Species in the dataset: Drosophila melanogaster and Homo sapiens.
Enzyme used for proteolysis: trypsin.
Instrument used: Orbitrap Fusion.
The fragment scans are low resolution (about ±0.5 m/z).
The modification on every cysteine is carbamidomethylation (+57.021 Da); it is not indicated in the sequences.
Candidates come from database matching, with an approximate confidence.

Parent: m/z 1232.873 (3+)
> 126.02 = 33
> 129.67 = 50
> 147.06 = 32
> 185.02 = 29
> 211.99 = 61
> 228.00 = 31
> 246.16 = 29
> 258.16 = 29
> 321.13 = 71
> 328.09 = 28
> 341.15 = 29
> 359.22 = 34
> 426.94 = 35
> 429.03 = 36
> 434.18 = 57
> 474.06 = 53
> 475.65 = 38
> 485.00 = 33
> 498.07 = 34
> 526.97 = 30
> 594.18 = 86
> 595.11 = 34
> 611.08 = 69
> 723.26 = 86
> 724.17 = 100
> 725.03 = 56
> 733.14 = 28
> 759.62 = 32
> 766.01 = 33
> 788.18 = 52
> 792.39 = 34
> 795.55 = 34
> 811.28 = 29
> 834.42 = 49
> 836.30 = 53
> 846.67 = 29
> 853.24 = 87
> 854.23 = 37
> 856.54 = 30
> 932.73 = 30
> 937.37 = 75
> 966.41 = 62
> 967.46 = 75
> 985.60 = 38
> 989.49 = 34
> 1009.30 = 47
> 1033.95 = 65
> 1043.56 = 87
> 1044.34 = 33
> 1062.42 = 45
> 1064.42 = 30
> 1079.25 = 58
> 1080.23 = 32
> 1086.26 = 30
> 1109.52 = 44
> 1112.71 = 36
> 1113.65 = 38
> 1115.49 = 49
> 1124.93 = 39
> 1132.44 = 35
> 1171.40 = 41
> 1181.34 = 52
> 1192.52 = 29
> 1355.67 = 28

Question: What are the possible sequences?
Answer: {"NMDHIIEILDDSESPNFDSEDVDETIECISSK": 0.99}

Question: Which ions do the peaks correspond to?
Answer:
y1 147.06
y3 321.13
y4 434.18
y5 594.18
y6 723.26
y7 836.30
y8 937.37
y10 1181.34
y19++ 1086.26
b2 246.16
b4 498.07
b5 611.08
b6 724.17
b7 853.24
b8 966.41
b18++ 1043.56
b2-H2O 228.00
y5 isotope 595.11
b6 isotope 725.03
b7 isotope 854.23

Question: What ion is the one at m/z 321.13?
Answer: The peak at m/z 321.13 belongs to y3, i.e. the last 3 residues (SSK), charge 1+.

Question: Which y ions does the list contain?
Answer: y1, y3, y4, y5, y6, y7, y8, y10 and y19.

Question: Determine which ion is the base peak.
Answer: You are looking at b6 at m/z 724.17, which corresponds to the first 6 residues (NMDHII), charge 1+.